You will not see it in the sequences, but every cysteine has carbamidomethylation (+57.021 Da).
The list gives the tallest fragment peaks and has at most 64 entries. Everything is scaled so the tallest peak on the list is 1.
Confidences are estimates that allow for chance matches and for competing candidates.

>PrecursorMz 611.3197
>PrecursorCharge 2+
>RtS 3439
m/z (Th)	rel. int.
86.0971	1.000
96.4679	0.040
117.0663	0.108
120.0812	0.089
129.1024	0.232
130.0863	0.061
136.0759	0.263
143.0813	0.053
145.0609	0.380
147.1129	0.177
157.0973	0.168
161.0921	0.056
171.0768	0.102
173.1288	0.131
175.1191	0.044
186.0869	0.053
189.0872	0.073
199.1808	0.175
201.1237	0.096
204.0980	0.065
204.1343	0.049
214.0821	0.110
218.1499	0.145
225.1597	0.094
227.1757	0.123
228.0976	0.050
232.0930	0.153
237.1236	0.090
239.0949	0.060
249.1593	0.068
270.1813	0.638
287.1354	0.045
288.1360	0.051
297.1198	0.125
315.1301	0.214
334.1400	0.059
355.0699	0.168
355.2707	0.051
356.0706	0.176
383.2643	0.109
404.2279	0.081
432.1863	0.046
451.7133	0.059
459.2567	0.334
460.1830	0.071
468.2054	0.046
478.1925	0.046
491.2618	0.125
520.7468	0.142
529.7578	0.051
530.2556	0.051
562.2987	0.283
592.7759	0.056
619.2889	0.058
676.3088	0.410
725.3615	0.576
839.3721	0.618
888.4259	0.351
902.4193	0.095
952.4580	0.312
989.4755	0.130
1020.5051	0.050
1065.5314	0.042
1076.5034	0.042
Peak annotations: 86.0971 = immonium L/I, 129.1024 = a2, 130.0863 = y1-NH3, 136.0759 = immonium Y, 147.1129 = y1, 157.0973 = b2, 199.1808 = internal-IL-CO, 204.1343 = y2, 227.1757 = internal-IL, 270.1813 = b3, 355.2707 = a4, 383.2643 = b4, 459.2567 = y5, 619.2889 = y6, 676.3088 = y7, 839.3721 = y8, 952.4580 = y9, 1065.5314 = y10
What it could be:
  GVILYGCPGTGK [0.99]
Modified residues: only the fixed ones
Chemical formula: C54H88N14O16S
Mass error: +2.0 ppm
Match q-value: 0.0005
Observed mass: 1220.625 Da
Order not shown by the fragments: G1-V2, P8-T10

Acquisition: The study's record names Caenorhabditis briggsae and Pristionchus pacificus. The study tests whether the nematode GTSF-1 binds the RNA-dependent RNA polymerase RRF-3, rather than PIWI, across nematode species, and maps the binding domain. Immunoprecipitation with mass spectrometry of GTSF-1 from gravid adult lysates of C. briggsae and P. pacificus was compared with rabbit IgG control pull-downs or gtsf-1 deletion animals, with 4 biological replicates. Experimental condition: material: whole animals (gravid adults); genotype: wild type; treatment: IgG control (rabbit IgG); time: adult; extract: immunoprecipitation. Cleaved with trypsin. The instrument in this experiment was Q Exactive Plus; ions were fragmented by HCD.